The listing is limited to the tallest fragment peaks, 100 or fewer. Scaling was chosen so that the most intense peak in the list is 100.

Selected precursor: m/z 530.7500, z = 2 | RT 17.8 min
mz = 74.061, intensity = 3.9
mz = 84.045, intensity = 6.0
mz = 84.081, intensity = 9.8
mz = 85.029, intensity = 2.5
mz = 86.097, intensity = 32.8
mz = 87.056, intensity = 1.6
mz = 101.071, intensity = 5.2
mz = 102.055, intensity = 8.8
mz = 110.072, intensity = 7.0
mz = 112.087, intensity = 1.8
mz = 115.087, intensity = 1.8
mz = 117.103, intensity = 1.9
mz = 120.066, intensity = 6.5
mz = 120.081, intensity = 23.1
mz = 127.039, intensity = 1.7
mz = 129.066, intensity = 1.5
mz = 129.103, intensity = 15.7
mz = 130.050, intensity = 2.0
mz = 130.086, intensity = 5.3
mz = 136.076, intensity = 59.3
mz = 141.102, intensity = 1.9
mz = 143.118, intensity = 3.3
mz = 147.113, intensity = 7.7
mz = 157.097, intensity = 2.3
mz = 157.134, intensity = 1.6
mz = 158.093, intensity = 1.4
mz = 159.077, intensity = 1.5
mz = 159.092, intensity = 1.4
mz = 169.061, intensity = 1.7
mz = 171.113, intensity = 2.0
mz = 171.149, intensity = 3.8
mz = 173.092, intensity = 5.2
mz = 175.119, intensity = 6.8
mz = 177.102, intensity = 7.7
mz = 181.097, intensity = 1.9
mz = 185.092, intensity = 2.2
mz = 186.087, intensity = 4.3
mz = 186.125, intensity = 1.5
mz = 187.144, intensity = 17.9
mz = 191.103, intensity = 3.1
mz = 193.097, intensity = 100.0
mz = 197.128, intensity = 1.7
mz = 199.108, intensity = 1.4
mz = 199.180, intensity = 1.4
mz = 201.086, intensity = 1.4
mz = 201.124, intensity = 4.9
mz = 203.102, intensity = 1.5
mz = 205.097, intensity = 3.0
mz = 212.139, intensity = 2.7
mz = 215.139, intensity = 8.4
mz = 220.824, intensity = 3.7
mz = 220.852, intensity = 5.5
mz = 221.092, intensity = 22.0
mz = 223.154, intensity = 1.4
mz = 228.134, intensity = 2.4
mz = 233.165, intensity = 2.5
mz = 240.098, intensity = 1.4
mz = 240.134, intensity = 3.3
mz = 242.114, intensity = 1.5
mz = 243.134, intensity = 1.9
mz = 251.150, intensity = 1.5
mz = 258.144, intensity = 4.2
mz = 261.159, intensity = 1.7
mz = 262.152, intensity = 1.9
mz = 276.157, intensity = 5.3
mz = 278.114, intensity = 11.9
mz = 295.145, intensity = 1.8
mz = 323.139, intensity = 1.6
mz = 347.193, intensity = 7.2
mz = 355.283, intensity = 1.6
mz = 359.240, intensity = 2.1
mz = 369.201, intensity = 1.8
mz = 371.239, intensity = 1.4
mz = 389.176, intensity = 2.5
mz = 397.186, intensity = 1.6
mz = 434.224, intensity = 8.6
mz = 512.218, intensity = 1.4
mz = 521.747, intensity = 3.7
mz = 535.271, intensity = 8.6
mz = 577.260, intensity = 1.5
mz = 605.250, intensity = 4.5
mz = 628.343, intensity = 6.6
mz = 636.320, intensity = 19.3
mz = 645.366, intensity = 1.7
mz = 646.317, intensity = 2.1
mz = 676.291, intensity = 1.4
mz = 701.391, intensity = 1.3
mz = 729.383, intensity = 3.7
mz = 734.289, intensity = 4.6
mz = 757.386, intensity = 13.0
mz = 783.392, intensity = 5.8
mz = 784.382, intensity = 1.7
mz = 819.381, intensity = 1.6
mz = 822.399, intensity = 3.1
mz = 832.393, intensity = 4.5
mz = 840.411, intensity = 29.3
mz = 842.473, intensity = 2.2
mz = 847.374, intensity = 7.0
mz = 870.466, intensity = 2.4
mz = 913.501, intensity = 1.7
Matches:
#1 GYGFTTSAEK (0.99)
Chemical formula: C47H69N11O17; Monoisotopic mass: 1059.4873 Da; Bonds covered: 8 of 9; Protein match: Actin (ACT1, P53476); Order not fixed by the main ion series: G1-Y2
Peaks accounted for: 74.06 -> imm. T; 84.05 -> imm. E-H2O; 84.08 -> imm. K-NH3; 102.06 -> imm. E; 120.08 -> imm. F; 129.10 -> y1-H2O; 130.09 -> y1-NH3; 136.08 -> imm. Y; 147.11 -> y1; 159.08 -> internal-SA; 173.09 -> internal-AE-CO; 177.10 -> internal-GF-CO; 185.09 -> internal-TT-H2O; 193.10 -> a2; 201.09 -> internal-AE; 203.10 -> internal-TT; 205.10 -> internal-GF; 221.09 -> b2; 258.14 -> y2-H2O; 276.16 -> y2; 278.11 -> b3; 347.19 -> y3; 434.22 -> y4; 521.75 -> precursor-H2O^2; 535.27 -> y5; 636.32 -> y6; 783.39 -> y7; 822.40 -> y8-H2O; 840.41 -> y8

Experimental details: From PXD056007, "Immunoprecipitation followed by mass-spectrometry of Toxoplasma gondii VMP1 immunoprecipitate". The sample under study is from Toxoplasma gondii RH. Sample conditions: strain: RH TIR1; material: tachyzoites grown in human foreskin fibroblasts; genotype: parental (RHTIR1); treatment: no auxin (IAA); time: 48 h post-infection; extract: anti-HA immunoprecipitate. The sample was digested using trypsin. The mass spectrometer used was Q Exactive HF, with HCD as the fragmentation method.